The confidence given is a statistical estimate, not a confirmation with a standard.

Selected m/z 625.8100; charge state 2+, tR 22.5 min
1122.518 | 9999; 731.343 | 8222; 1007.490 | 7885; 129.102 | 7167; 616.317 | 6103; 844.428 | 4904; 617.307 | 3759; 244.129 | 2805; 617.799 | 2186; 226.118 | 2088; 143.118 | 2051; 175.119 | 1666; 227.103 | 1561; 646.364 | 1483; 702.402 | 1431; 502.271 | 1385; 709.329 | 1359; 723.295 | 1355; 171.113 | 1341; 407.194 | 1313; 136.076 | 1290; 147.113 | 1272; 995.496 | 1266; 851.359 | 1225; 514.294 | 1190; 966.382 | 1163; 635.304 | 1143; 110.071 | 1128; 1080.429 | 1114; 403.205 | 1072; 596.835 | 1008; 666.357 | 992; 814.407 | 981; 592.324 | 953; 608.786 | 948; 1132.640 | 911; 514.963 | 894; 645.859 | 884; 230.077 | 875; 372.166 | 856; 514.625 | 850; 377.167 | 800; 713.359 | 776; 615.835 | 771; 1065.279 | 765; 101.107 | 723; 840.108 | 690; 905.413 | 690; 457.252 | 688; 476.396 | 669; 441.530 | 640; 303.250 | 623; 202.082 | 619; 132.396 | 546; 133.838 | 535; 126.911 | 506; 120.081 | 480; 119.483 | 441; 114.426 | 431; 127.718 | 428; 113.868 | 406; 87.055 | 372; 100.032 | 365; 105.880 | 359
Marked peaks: imm(N) 87.055, a1 101.107, imm(Y) 136.076, y1 175.119, int DN-CO 202.082, b2-H2O 226.118, b2-NH3 227.103, int DN 230.077, b2 244.129, y3 403.205, b3 407.194, y4 502.271, y5 616.317, b5 635.304, y6 731.343, y7 844.428, y8 1007.490, y9 1122.518
Candidate sequences:
  KDYLDNVNNR | 99%
Chemical formula: C52H83N17O19 | Cleavages seen: 8 of 9 | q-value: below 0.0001 | Order not shown by the fragments: none
Likely also present: GLNDGATNMDDK (2+), giving y1 147.113, b2 171.113, y3 377.167, y6 723.295, y8 851.359, y9 966.382, y10 1080.429

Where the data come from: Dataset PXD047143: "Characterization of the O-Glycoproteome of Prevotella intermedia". The analysed material came from Prevotella intermedia ATCC 25611 = DSM 20706. The sample: strain: ATCC 25611. Digestion of the proteins employed trypsin. Spectrometer: Orbitrap Fusion Lumos.